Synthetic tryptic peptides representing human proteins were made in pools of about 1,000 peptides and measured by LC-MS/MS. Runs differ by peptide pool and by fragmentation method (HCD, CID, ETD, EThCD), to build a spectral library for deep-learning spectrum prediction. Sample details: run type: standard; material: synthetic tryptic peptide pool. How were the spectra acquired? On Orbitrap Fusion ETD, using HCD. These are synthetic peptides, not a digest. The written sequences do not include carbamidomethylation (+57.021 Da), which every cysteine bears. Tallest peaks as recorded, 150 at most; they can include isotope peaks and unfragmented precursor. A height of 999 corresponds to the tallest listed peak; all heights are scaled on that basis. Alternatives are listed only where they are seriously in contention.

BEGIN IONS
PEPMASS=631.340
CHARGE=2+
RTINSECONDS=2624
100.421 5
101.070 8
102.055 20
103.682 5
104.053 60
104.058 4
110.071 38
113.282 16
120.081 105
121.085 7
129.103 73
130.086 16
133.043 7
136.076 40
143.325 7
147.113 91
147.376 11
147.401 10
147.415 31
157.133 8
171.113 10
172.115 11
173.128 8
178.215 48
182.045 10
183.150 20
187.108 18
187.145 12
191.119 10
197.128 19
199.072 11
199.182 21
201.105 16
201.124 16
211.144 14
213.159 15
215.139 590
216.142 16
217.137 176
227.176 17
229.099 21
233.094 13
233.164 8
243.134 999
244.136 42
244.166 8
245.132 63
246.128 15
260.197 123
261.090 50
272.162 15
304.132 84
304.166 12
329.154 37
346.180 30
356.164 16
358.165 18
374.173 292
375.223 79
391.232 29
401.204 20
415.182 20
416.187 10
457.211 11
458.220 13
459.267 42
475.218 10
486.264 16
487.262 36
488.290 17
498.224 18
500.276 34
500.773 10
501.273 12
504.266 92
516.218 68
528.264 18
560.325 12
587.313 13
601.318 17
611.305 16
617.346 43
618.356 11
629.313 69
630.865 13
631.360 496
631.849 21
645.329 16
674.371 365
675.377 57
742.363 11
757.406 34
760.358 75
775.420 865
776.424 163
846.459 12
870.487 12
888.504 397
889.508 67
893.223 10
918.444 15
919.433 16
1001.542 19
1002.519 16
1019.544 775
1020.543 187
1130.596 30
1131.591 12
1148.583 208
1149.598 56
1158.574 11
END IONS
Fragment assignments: 147.113 = y1 +K | 260.197 = y2 +L | 375.223 = y3 +D | 504.266 = y4 +E | 617.346 = y5 +L | 674.371 = y6 +G | 775.420 = y7 +T | 888.504 = y8 +I | 1019.544 = y9 +M | 1148.583 = y10 +E | 243.134 = b2 +IE | 374.173 = b3 +M | 487.262 = b4 +I | 645.329 = b6 +TG | 129.103 = y1-H2O | 130.086 = y1-NH3 | 757.406 = y7-H2O | 870.487 = y8-H2O | 1001.542 = y9-H2O | 501.273 = y9-H2O²⁺ | 356.164 = b3-H2O | 215.139 = a2 | 346.180 = a3 | 459.267 = a4 | 171.113 = GL internal | 217.137 = MI-CO internal | 233.094 = EM-CO internal | 245.132 = MI internal | 261.090 = EM internal | 272.162 = ITG internal | 358.165 = LED internal | 401.204 = TGLE internal | 415.182 = GLED internal | 475.218 = EMIT internal | 102.055 = E immonium | 104.053 = M immonium | 216.142 = a2 M+1 | 244.136 = b2 M+1 | 416.187 = GLED internal M+1 | 618.356 = y5 M+1 | 675.377 = y6 M+1 | 776.424 = y7 M+1 | 889.508 = y8 M+1 | 1020.543 = y9 M+1 | 1149.598 = y10 M+1
Proposed peptide: IEMITGLEDLK
Confidence in the match: confident, 99%
Monoisotopic mass: 1260.6635 Da | Explained intensity: 77% | Bonds covered: 10 of 10 | Measured neutral mass: 1260.665 Da